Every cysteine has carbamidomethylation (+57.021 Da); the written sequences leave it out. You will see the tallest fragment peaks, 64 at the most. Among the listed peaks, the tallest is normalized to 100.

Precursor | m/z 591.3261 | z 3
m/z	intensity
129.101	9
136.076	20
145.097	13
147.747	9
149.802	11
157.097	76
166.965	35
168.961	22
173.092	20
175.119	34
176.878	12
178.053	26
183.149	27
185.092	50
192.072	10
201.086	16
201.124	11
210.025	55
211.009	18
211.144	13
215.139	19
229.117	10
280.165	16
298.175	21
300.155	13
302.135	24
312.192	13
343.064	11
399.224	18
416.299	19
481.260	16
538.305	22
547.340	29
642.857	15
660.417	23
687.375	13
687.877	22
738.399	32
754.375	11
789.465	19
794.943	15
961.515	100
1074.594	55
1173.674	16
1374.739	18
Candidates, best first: {"SPLTAEVLGDELMKIR": 0.99}
Modifications: none; Theoretical neutral mass: 1770.9550 Da; Precursor mass error: +0.8 ppm; Intensity explained: 68%; Backbone bonds with an ion: 11 of 15; Precursor neutral mass: 1770.956 Da; Order not fixed by the main ion series: S1-P2, A5-E6, G9-D10, K14-I15
Assignments:
m/z 145.097: internal-TA-28
m/z 157.097: a2
m/z 173.092: internal-TA
m/z 175.119: y1
m/z 183.149: internal-PL-28
m/z 185.092: b2
m/z 201.086: internal-AE
m/z 201.124: internal-EV-28
m/z 211.144: internal-PL
m/z 215.139: internal-LT
m/z 229.117: internal-EV
m/z 280.165: b3-18
m/z 298.175: b3
m/z 300.155: internal-AEV
m/z 302.135: internal-TAE
m/z 312.192: internal-PLT
m/z 399.224: b4
m/z 416.299: y3
m/z 481.260: y8^2
m/z 547.340: y4
m/z 642.857: y11-18^2
m/z 660.417: y5
m/z 687.375: y12^2
m/z 687.877: y12^2+i
m/z 789.465: y6
m/z 961.515: y8
m/z 1074.594: y9
m/z 1173.674: y10

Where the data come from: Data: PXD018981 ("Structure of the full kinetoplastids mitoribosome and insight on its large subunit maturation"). The study's record names Leishmania tarentolae and Trypanosoma cruzi cruzi. The digesting enzyme was trypsin. The peptides were measured on Q Exactive.